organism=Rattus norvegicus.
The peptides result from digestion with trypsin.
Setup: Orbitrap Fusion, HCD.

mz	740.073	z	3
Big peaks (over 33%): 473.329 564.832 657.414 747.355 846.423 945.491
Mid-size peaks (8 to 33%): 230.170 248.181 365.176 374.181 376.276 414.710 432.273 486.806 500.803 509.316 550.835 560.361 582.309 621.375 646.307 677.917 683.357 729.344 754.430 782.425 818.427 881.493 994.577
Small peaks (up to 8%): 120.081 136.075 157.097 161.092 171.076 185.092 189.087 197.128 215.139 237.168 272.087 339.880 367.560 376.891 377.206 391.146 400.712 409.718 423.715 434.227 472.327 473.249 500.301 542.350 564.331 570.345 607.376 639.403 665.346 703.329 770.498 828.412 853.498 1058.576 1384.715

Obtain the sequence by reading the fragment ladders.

Since the precursor at m/z 740.073 has charge 3+, its neutral mass is 2217.197 Da.

y ions, from the C-terminus, starting at water plus a proton (19.018):
y1 376.276: +357.258 = K(+229.16)
y2 473.329: +97.053 = P
y3 560.361: +87.032 = S
y4 657.414: +97.053 = P
y5 770.498: +113.084 = L/I
The gap from the last y ion to the whole peptide (MH+) is 1447.71, which corresponds to residues not identified by this step

b series, read from the N-terminus, beginning at a proton (1.007):
b1 377.206: +376.199 = M(+15.99) with the terminal +229.16
b2 434.227: +57.021 = G
b4 646.307: +212.080 = a gap that fits D + P (order open)
b5 747.355: +101.048 = T
b6 846.423: +99.068 = V
b7 945.491: +99.068 = V
b8 1058.576: +113.085 = L/I

Between the cleavages of b 1058.576 and y 770.498, by the precursor mass: 390.14 = residues not identified by this step

The steps fix (+229.16)-M(+15.99)G[212.080]TVVL[390.14]LPSPK(+229.16), where a mass stands for residues that they leave open. L = Leu or Ile.

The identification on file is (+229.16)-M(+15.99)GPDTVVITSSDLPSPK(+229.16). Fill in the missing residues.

PD weighs 212.080, for the gap of 212.080.
TSSD weighs 390.139, for the gap of 390.14.
Whole peptide: calculated 2217.197 Da, measured 2217.197.

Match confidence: 0.99
Peak annotations:
| m/z | ion |
|---|---|
| 157.097 | internal PS-CO |
| 161.092 | internal TS-CO |
| 171.076 | internal TS-H2O |
| 185.092 | internal PS |
| 189.087 | internal TS |
| 197.128 | internal IT-H2O |
| 215.139 | internal IT |
| 230.170 | whole tag |
| 237.168 | y2++ |
| 376.276 | y1 |
| 377.206 | b1 |
| 391.146 | internal TSSD |
| 434.227 | b2 |
| 473.329 | y2 |
| 542.350 | y3-H2O |
| 560.361 | y3 |
| 582.309 | b4-CH4SO |
| 639.403 | y4-H2O |
| 646.307 | b4 |
| 657.414 | y4 |
| 683.357 | b5-CH4SO |
| 729.344 | b5-H2O |
| 747.355 | b5 |
| 770.498 | y5 |
| 782.425 | b6-CH4SO |
| 818.427 | a6 |
| 828.412 | b6-H2O |
| 846.423 | b6 |
| 881.493 | b7-CH4SO |
| 945.491 | b7 |
| 994.577 | b8-CH4SO |
| 1058.576 | b8 |
| 1384.715 | b12-CH4SO |